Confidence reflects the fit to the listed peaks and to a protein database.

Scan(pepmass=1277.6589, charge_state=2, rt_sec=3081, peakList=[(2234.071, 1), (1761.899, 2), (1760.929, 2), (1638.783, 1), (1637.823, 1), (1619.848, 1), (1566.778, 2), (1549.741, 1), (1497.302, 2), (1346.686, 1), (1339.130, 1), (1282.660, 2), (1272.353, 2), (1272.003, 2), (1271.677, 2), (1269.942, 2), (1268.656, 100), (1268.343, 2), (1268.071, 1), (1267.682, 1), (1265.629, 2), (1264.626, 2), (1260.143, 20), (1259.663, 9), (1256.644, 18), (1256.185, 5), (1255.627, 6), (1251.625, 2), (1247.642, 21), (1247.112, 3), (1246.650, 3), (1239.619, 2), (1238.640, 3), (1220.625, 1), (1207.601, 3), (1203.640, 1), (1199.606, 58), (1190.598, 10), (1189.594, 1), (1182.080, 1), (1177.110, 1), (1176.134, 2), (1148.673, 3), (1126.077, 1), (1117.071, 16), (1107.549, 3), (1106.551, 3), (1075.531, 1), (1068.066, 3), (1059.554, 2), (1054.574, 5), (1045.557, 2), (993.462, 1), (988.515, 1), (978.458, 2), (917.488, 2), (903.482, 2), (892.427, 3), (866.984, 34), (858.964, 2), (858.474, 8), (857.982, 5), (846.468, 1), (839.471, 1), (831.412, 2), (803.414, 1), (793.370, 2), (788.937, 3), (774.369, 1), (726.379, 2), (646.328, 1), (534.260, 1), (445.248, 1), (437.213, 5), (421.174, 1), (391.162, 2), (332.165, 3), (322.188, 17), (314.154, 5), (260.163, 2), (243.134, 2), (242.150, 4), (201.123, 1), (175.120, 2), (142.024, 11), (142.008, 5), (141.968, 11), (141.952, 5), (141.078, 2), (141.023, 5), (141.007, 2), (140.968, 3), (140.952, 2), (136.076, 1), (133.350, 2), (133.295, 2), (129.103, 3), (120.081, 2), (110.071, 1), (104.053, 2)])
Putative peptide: MWEFLDRFINITAPNIRDFR, highly likely
Mods: none | Chemical formula: C118H176N32O30S | Precursor error: +3.2 ppm | Matched intensity: 43% | Backbone bonds with an ion: 8 of 19 | From protein: Large ribosomal subunit protein uL5 (rplE, B2UQM3) | Position in protein: 98-117
Assignments:
m/z 175.120: y1
m/z 322.188: y2
m/z 437.213: y3
m/z 917.488: y7
m/z 988.515: y8
m/z 788.937: y13 2+
m/z 866.984: y14 2+
m/z 1054.574: y17 2+
m/z 978.458: b7
m/z 1566.778: b12
m/z 1637.823: b13
m/z 1059.554: b17 2+
m/z 1117.071: b18 2+
m/z 1190.598: b19 2+
m/z 803.414: y6-NH3
m/z 857.982: y14-H2O 2+
m/z 858.474: y14-NH3 2+
m/z 1045.557: y17-H2O 2+
m/z 1203.640: y19-NH3 2+
m/z 1549.741: b12-NH3
m/z 1182.080: b19-NH3 2+
m/z 1268.656: prec-H2O 2+
m/z 104.053: imm M
m/z 120.081: imm F

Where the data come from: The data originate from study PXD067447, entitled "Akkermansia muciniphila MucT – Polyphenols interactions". The sample comes from Akkermansia muciniphila ATCC BAA-835. Conditions of this sample: strain: MucT (ATCC BAA-835); material: cells; medium: basal medium; treatment: vehicle control; time: 21 h. Proteins were cut into peptides with trypsin. The spectra come from Orbitrap Exploris 480, and fragmentation was by HCD.